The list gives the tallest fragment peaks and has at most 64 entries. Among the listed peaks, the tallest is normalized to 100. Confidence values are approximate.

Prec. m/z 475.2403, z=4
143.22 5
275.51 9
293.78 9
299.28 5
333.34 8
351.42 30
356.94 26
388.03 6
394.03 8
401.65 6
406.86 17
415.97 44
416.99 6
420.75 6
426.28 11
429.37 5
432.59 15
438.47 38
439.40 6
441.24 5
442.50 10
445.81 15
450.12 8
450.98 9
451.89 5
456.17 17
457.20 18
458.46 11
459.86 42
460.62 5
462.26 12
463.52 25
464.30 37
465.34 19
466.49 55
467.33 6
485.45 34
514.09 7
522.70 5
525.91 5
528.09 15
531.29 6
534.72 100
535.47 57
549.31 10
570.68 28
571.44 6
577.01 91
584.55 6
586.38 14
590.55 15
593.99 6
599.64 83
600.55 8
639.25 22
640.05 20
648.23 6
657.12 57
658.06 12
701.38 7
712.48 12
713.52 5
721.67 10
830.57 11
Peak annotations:
534.72	y9++
577.01	y15+++
599.64	y10++
657.12	y11++
415.97	b7++
438.47	y11+++
485.45	y8++
351.42	b6++
356.94	y6++ or y9+++
457.20	b4
586.38	b5
462.26	y4
712.48	y6
830.57	b7
549.31	y5
721.67	y12++
293.78	b5++
333.34	y3
701.38	b6
420.75	y7++
593.99	b10++
531.29	y5-H2O
143.22	a1
713.52	y6 isotope
299.28	b2
Peptide call: [Carbamidomethyl]-LKGTEDEVEKYSESVK
How sure: low, 40%
Alternative assignments: LK[Carbamidomethyl]GTEDEVEKYSESVK (very low, 35%); LKGTE[Carbamidomethyl]DEVEKYSESVK (very low, 10%)
Positional isomers that this scan does not fully resolve.

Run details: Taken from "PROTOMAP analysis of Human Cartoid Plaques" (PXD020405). The sample was prepared from Homo sapiens. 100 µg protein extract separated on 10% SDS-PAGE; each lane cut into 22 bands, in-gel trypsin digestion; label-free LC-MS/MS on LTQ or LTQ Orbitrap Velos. Conditions of this sample: material: carotid atherosclerotic plaque tissue; clinical group: carotid atherosclerosis; method: SDS-PAGE in-gel tryptic digest, label-free LC-MS/MS; fraction: gel band 14. Peptides were generated by digestion with trypsin. For these spectra the fragmentation method was CID. Fragments were measured at unit resolution, so match them within 0.5 m/z.